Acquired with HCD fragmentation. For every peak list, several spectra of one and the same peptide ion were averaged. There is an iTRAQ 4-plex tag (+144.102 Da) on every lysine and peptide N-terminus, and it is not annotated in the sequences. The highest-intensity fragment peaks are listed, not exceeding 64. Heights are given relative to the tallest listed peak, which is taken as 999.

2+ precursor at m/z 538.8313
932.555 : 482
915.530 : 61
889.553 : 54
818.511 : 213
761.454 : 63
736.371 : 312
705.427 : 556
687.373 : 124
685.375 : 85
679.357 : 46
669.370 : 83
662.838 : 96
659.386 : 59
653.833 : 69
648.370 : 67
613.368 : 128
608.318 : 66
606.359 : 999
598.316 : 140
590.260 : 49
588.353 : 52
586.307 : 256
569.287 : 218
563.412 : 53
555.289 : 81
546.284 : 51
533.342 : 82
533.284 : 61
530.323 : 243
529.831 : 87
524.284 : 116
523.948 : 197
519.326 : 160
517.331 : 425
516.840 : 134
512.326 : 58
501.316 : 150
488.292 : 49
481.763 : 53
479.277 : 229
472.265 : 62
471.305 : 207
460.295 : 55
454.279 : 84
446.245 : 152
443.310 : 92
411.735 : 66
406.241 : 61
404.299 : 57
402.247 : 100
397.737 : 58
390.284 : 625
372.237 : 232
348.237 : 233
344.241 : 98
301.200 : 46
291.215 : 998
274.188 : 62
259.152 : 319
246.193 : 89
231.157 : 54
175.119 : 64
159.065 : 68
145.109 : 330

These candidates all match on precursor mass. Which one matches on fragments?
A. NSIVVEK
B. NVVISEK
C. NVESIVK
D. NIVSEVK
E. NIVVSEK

Option D. Number of matched b and y ions: 4 for A, 3 for B, 5 for C, 10 for D and 7 for E.

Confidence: 0.99
Identified fragments:
intact tag	145.109
a1	231.157
b1	259.152
y1-NH3	274.188
y1	291.215
a2	344.241
b2	372.237
y2	390.284
a3	443.310
b3-NH3	454.279
b3	471.305
y3-H2O	501.316
y3	519.326
prec-H2O++	529.831
prec-NH3++	530.323
y4-H2O	588.353
y4	606.359
a5	659.386
b5-H2O	669.370
b5	687.373
y5	705.427
y6	818.511